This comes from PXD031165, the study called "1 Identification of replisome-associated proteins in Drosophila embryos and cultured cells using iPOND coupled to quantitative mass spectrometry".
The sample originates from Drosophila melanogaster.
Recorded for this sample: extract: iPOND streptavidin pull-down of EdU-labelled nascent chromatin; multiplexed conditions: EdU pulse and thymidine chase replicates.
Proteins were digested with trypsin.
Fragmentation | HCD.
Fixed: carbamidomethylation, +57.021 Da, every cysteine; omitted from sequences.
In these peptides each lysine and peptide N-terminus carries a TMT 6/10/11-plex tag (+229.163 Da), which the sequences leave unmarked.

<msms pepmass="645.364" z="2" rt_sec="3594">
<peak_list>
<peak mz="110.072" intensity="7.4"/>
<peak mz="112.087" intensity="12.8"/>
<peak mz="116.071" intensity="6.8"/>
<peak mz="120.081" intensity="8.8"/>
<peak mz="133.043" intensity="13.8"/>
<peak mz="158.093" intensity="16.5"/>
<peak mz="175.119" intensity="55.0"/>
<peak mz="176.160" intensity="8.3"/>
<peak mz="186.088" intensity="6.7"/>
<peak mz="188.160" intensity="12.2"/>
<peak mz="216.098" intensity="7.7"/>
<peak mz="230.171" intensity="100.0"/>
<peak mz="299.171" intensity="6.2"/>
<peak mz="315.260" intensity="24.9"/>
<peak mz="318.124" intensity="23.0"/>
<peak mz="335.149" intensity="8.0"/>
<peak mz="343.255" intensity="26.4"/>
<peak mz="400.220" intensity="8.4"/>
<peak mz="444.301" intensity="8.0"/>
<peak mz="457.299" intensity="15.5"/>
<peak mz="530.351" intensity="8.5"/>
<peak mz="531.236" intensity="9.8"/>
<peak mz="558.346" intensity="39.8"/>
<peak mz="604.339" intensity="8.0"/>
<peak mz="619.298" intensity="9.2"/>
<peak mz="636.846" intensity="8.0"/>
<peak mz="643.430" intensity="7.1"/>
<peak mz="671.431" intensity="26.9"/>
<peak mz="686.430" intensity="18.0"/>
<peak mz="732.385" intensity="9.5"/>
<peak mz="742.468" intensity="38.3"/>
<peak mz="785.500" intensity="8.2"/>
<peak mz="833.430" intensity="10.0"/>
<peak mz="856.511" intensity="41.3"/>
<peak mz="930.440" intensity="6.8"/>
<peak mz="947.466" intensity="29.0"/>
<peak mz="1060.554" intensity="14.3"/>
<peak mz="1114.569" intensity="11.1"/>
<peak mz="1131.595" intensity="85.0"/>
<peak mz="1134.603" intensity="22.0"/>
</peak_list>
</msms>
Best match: LNTLANVCR - confident
Modified residues: only the fixed ones | Chemical formula: C51[13C]4H97N16[15N]O16S | Calculated monoisotopic mass: 1288.7124 Da | Protein's organism: Drosophila melanogaster | Precursor neutral mass: 1288.713 Da
Fragment assignments:
ion	m/z
y1 +R	175.119
y2 +C	335.149
y5 +ANV	619.298
y6 +L	732.385
y7 +T	833.430
y8 +N	947.466
b1 +L	343.255
b2 +N	457.299
b3 +T	558.346
b4 +L	671.431
b5 +A	742.468
b6 +N	856.511
y1-NH3	158.093
y2-NH3	318.124
y4-NH3	531.236
y8-NH3	930.440
a1	315.260
a3	530.351
prec-NH3++	636.846
AN internal	186.088
NT internal	216.098
LAN internal	299.171
NTLA internal	400.220
imm. R-NH3	112.087
imm. C(cam)	133.043
whole tag	230.171